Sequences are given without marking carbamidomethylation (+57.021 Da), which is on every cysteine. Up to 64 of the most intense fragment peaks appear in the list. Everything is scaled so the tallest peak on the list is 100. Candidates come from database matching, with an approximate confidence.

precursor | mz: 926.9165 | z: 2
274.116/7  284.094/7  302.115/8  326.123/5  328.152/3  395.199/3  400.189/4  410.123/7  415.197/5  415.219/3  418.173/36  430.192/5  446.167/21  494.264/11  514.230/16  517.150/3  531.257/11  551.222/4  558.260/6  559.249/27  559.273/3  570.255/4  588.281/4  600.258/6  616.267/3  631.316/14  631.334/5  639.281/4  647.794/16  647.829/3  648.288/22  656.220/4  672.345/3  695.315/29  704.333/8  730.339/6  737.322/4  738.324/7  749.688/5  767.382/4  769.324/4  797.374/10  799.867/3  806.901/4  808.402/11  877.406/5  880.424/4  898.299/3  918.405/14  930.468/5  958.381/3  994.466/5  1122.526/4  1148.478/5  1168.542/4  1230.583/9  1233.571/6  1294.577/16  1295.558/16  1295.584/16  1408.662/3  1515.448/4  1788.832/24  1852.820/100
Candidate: GSDWLGDQDAIHYM[Oxidation]TK - firm
Chemical formula: C80H117N21O28S | Calculated mass: 1851.8098 Da | Backbone bonds with an ion: 10 of 15 | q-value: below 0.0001 | Organism: Schizosaccharomyces pombe | Precursor neutral mass: 1851.818 Da | Residues the ladder does not order: G1-D3, D9-A10, M14-K16
Peak annotations:
274.116/7 [unassigned]  284.094/7 [unassigned]  302.115/8 [unassigned]  326.123/5 [unassigned]  328.152/3 [unassigned]  395.199/3 [y3]  400.189/4 [unassigned]  410.123/7 [unassigned]  415.197/5 [int DWL]  415.219/3 [unassigned]  418.173/36 [a4]  430.192/5 [unassigned]  446.167/21 [b4]  494.264/11 [y4-CH4SO]  514.230/16 [unassigned]  517.150/3 [unassigned]  531.257/11 [a5]  551.222/4 [unassigned]  558.260/6 [y4]  559.249/27 [b5]  559.273/3 [unassigned]  570.255/4 [unassigned]  588.281/4 [a6]  600.258/6 [unassigned]  616.267/3 [b6]  631.316/14 [y5-CH4SO]  631.334/5 [unassigned]  639.281/4 [b12-H2O(2+)]  647.794/16 [y11(2+)]  647.829/3 [unassigned]  648.288/22 [b12(2+)]  656.220/4 [unassigned]  672.345/3 [unassigned]  695.315/29 [y5]  704.333/8 [y12(2+)]  730.339/6 [unassigned]  737.322/4 [unassigned]  738.324/7 [unassigned]  749.688/5 [unassigned]  767.382/4 [unassigned]  769.324/4 [unassigned]  797.374/10 [y13(2+)]  799.867/3 [unassigned]  806.901/4 [unassigned]  808.402/11 [y6]  877.406/5 [unassigned]  880.424/4 [unassigned]  898.299/3 [unassigned]  918.405/14 [prec-NH3(2+)]  930.468/5 [y8-CH4SO]  958.381/3 [unassigned]  994.466/5 [y8]  1122.526/4 [y9]  1148.478/5 [unassigned]  1168.542/4 [unassigned]  1230.583/9 [y11-CH4SO]  1233.571/6 [unassigned]  1294.577/16 [y11]  1295.558/16 [b12]  1295.584/16 [y11+i]  1408.662/3 [unassigned]  1515.448/4 [unassigned]  1788.832/24 [unassigned]  1852.820/100 [prec]

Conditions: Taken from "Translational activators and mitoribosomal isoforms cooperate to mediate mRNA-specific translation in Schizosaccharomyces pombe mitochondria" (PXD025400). Taxon: Schizosaccharomyces pombe 927. Conditions of this sample: material: mitochondria; extract: anti-cMyc immunoprecipitate. Proteins were cut into peptides with trypsin. Instrument for these spectra: timsTOF Pro.